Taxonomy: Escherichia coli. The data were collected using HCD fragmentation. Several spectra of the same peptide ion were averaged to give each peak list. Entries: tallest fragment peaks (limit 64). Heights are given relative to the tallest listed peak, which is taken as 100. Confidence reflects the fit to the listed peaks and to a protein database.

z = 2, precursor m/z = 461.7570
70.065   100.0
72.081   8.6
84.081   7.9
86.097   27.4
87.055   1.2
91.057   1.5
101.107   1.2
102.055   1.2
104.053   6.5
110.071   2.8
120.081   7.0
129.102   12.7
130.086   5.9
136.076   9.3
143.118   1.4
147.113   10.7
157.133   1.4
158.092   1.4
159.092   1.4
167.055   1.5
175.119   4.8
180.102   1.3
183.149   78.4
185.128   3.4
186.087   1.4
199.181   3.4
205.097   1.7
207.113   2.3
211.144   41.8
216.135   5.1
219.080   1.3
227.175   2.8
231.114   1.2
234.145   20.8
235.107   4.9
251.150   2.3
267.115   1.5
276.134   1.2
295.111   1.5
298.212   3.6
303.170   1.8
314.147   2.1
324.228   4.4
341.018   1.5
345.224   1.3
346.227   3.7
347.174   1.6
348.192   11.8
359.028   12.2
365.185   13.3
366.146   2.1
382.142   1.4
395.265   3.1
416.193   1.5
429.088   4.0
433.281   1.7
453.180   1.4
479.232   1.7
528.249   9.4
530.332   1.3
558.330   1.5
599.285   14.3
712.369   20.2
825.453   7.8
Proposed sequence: PLIAYMSK
Match confidence: 99%
PTMs: none | Chemical formula: C43H71N9O11S | Calculated monoisotopic mass: 921.4994 Da | Share of listed intensity explained: 86% | Bond coverage: 7 of 7 | Protein: Oxaloacetate tautomerase YcgM (ycgM, P76004) | Location: 171-178 | Order not shown by the fragments: none
Assignments:
- 70.065: Imm-P
- 84.081: Imm-K-NH3
- 86.097: Imm-L/I
- 101.107: Imm-K
- 104.053: Imm-M
- 129.102: y1-H2O+
- 130.086: y1-NH3+
- 136.076: Imm-Y
- 147.113: y1+
- 157.133: int IA-CO
- 183.149: a2+
- 185.128: int IA
- 199.181: int LI-CO
- 207.113: int AY-CO
- 211.144: b2+
- 216.135: y2-H2O+
- 219.080: int MS
- 227.175: int LI
- 234.145: y2+
- 235.107: int AY
- 267.115: int YM-CO
- 295.111: int YM
- 298.212: int LIA
- 324.228: b3+
- 347.174: y3-H2O+
- 348.192: int IAY
- 365.185: y3+
- 366.146: int AYM
- 382.142: int YMS
- 395.265: b4+
- 453.180: int AYMS
- 479.232: int IAYM
- 528.249: y4+
- 530.332: a5+
- 558.330: b5+
- 599.285: y5+
- 712.369: y6+
- 825.453: y7+